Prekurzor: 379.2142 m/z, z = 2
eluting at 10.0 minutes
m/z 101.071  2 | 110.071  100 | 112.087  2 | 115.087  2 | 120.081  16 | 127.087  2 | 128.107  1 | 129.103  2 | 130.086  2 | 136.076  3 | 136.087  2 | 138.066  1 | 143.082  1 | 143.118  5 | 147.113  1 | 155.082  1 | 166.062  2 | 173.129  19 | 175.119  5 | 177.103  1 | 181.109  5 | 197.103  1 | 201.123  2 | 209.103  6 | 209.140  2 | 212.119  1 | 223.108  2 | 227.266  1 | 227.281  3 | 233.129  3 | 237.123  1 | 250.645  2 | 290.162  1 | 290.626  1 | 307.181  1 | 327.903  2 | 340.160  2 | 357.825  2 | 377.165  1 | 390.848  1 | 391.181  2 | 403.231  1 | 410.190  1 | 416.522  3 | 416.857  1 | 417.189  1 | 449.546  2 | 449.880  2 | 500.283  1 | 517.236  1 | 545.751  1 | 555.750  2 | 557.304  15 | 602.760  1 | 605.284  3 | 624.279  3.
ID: SIGPVER 0.40; alternatively SLGPDLR 0.10
The evidence is split between these peptides.
Interpreted peaks, taking the likeliest candidate: y1 175.119, y3 403.231, y4 500.283, y4++ 250.645, y5 557.304, b2 201.123, a2 173.129, imm. R-NH3 112.087

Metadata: The protease used was trypsin. Fragmented by HCD.